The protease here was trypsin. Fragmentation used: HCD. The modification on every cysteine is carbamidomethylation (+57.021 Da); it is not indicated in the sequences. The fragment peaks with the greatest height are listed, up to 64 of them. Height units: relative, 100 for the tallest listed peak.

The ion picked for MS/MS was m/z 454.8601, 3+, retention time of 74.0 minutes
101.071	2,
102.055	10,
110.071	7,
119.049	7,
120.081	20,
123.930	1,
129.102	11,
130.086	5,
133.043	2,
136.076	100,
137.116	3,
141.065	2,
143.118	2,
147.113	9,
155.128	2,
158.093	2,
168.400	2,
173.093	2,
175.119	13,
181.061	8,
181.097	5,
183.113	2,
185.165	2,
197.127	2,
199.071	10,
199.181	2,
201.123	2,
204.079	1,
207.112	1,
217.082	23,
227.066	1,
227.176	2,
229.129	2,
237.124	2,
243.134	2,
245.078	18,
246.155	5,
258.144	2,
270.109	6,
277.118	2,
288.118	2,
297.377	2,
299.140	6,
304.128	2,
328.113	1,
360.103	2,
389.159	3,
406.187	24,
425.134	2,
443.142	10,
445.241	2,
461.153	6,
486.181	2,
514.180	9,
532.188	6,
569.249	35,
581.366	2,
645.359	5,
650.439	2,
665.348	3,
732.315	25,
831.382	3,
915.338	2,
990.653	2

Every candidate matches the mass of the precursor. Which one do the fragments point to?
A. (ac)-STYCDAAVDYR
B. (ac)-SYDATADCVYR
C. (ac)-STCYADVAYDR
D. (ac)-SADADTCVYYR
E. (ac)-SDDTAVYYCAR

E, that is, (ac)-SDDTAVYYCAR. b and y ions that find a matching peak: 1 for A, 2 for B, 1 for C, 1 for D and 10 for E.

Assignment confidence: 99%
Ions assigned: 102.06 a1 | 133.04 imm C(cam) | 136.08 imm Y | 158.09 y1-NH3 | 173.09 TA internal | 175.12 y1 | 217.08 a2 | 227.07 b2-H2O | 229.13 y2-NH3 | 245.08 b2 | 246.16 y2 | 270.11 DTA-H2O internal | 288.12 DTA internal | 360.10 b3 | 389.16 y3-NH3 | 406.19 y3 | 443.14 b4-H2O | 461.15 b4 | 514.18 b5-H2O | 532.19 b5 | 569.25 y4 | 732.32 y5 | 831.38 y6